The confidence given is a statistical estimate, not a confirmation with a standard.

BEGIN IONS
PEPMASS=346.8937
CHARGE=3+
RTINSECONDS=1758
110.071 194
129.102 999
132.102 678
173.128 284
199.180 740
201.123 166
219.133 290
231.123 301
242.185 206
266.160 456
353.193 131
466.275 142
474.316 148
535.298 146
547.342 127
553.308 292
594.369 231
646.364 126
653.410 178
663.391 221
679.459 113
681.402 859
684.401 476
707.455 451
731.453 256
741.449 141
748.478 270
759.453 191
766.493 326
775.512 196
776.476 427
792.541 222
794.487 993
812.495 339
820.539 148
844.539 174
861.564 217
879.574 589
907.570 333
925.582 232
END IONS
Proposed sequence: LLKHKSLSL (confident, 98%)
Modifications: none
Elemental formula: C48H87N13O12
Matched intensity: 55%
Protein match: Protein Tob2 (TOB2, Q14106)
Residues: 227-235
Organism: Homo sapiens
Measured neutral mass: 1037.659 Da
Order taken from the database: K5-S6
Peak annotations:
ion	m/z
H immonium	110.071
y1	132.102
a2	199.180
y2-H2O	201.123
y2	219.133
int. LK	242.185
int. KH	266.160
int. HKS	353.193
int. HKSL	466.275
b4-H2O	474.316
y5	547.342
a6	679.459
y6	684.401
b6	707.455
a7	792.541
y7-H2O	794.487
y7	812.495
b7	820.539
a8	879.574
b8	907.570
y8	925.582

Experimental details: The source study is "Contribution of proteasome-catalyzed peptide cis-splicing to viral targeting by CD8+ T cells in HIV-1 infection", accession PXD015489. Sample: Homo sapiens. Recorded for this sample: strain: C8166; material: T cell line cells; treatment: uninfected; extract: HLA class I-bound peptides (W6/32 immunoprecipitation). No protease step here; the peptides were measured undigested. Spectrometer: Orbitrap Fusion Lumos.